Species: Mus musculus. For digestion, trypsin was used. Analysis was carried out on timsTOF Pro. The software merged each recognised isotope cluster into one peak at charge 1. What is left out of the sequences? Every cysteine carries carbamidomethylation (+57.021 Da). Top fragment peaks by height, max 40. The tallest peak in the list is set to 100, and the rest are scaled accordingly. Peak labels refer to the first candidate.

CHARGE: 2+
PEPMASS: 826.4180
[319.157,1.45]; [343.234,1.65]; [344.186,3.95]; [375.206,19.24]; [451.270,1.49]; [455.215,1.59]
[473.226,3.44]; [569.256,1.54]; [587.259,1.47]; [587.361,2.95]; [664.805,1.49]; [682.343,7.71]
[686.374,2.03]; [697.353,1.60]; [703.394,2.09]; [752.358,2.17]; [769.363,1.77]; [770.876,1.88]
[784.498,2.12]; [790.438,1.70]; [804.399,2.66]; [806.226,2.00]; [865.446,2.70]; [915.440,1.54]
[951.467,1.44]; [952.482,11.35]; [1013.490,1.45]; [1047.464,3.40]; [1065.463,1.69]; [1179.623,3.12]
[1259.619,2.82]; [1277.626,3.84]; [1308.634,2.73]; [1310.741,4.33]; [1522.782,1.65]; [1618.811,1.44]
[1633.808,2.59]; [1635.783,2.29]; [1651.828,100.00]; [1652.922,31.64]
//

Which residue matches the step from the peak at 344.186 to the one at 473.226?
gap=129.040; residue=glutamate (E); residue mass=129.043

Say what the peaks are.
375.206: y3 +PMK | 587.361: y5 +LV | 865.446: y7 +YD | 952.482: y8 +S | 1179.623: y10 +NL | 1308.634: y11 +E | 1522.782: y12 +K(hib) | 344.186: b2 +EK(hib) | 473.226: b3 +E | 587.259: b4 +N | 1065.463: b8 | 1277.626: b10 +LV | 455.215: b3-H2O | 569.256: b4-H2O | 682.343: b5-H2O | 769.363: b6-H2O | 1047.464: b8-H2O | 1259.619: b10-H2O | 1651.828: p

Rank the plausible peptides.
EK(hib)ENLSYDLVPMK
Assignment confidence: high
Close rivals: none

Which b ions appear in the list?
b2, b3, b4, b8 and b10.

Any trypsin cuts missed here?
There are none.

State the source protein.
Heat shock protein 105 kDa (Hsph1, Q61699), residues 83 to 95.